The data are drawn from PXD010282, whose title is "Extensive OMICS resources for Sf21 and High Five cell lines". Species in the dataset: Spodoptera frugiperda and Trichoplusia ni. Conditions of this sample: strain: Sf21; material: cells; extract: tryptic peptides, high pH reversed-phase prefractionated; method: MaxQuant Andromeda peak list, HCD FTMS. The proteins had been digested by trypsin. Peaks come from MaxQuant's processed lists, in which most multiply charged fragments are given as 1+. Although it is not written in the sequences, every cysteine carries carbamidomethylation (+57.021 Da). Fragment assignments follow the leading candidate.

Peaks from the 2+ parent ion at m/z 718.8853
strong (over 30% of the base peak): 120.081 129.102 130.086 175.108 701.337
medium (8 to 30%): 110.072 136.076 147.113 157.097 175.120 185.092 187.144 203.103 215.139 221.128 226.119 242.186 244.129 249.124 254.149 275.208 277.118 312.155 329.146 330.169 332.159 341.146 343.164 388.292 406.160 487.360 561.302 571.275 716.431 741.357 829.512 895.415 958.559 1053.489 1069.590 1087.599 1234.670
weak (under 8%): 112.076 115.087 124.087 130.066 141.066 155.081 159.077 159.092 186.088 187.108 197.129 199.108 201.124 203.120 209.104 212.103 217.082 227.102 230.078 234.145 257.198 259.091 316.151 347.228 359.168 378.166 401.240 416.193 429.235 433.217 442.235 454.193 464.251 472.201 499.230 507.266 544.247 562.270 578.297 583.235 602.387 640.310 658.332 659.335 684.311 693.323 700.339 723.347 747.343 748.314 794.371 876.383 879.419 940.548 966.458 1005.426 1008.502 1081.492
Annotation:
147.113 → y1
275.208 → y2
388.292 → y3
487.360 → y4
602.387 → y5
716.431 → y6
829.512 → y7
958.559 → y8
1087.599 → y9
1234.670 → y10
203.103 → b2
129.102 → y1-18
130.086 → y1-17
257.198 → y2-18
940.548 → y8-18
1069.590 → y9-18
185.092 → b2-18
332.159 → b3-18
175.108 → a2
329.146 → int NDV
343.164 → int LND
378.166 → int TFE
406.160 → int FEE
472.201 → int ELND
120.081 → Imm-F
Sequences that fit: {"TTFEELNDVIKK": "confident"}
Precursor mass error: +0.1 ppm; Protein: Protein seele (LOC118279620, A0A2H1VES3); Organism: Spodoptera frugiperda; Measured neutral mass: 1435.756 Da